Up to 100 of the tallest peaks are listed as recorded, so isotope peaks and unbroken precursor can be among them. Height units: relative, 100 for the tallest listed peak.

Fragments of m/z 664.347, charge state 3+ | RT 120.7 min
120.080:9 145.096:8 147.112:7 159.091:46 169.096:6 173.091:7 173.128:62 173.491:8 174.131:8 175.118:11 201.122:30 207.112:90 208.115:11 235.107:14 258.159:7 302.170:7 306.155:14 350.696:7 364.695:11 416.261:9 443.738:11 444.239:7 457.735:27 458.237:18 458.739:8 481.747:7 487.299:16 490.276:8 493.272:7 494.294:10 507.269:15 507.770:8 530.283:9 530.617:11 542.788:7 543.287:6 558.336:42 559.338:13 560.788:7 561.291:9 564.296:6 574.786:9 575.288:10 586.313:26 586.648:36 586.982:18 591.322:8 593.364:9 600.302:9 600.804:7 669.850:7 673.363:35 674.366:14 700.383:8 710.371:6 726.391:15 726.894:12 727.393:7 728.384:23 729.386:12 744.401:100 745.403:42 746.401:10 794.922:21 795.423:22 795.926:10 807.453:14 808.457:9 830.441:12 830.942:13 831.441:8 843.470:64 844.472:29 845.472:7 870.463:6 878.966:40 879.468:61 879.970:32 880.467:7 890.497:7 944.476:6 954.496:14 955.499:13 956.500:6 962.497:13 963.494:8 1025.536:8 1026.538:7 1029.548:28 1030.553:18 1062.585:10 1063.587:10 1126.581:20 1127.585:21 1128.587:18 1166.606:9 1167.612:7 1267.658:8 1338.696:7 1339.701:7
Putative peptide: SFPAHLATHWVADAAAAVR
Probability: 99%
Explained intensity: 65% | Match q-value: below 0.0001 | Source protein: Cis-aconitate decarboxylase (Acod1, P54987) | Location: 273-291 | Organism: Mus musculus | Measured neutral mass: 1990.019 Da | Order taken from the database: S1-F2, A16-V18
Peak labels:
  120.080 imm F
  145.096 internal-AT-CO
  159.091 imm W
  169.096 internal-PA
  173.091 internal-AT
  175.118 y1
  207.112 a2
  208.115 a2 M+1
  235.107 b2
  306.155 internal-PAH
  416.261 y4
  481.747 b9²⁺
  487.299 y5
  490.276 internal-PAHLA
  558.336 y6
  559.338 y6 M+1
  574.786 b10²⁺
  575.288 b10²⁺ M+1
  586.313 y17³⁺
  586.648 y17³⁺ M+1
  586.982 y17³⁺ M+2
  591.322 internal-PAHLAT
  669.850 y13²⁺
  673.363 y7
  674.366 y7 M+1
  726.391 y14²⁺
  726.894 y14²⁺ M+1
  727.393 y14²⁺ M+2
  744.401 y8
  745.403 y8 M+1
  746.401 y8 M+2
  794.922 y15²⁺
  795.423 y15²⁺ M+1
  795.926 y15²⁺ M+2
  830.441 y16²⁺
  830.942 y16²⁺ M+1
  831.441 y16²⁺ M+2
  843.470 y9
  844.472 y9 M+1
  845.472 y9 M+2
  878.966 y17²⁺
  879.468 y17²⁺ M+1
  879.970 y17²⁺ M+2
  880.467 y17²⁺ M+3
  944.476 b9-H2O
  1029.548 y10
  1030.553 y10 M+1
  1166.606 y11
  1167.612 y11 M+1
  1267.658 y12
  1338.696 y13
  1339.701 y13 M+1
Likely also present: TVTAM[Oxidation]DVVYALK (2+), giving y1 147.112, b2 201.122, b3 302.170, y5 593.364, y8 954.496, y9 1025.536, y10 1126.581

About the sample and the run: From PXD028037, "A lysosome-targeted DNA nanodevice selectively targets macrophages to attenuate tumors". This sample is of Mus musculus origin. Cleaved with trypsin. Spectra from Orbitrap Fusion Lumos, fragmentation method HCD.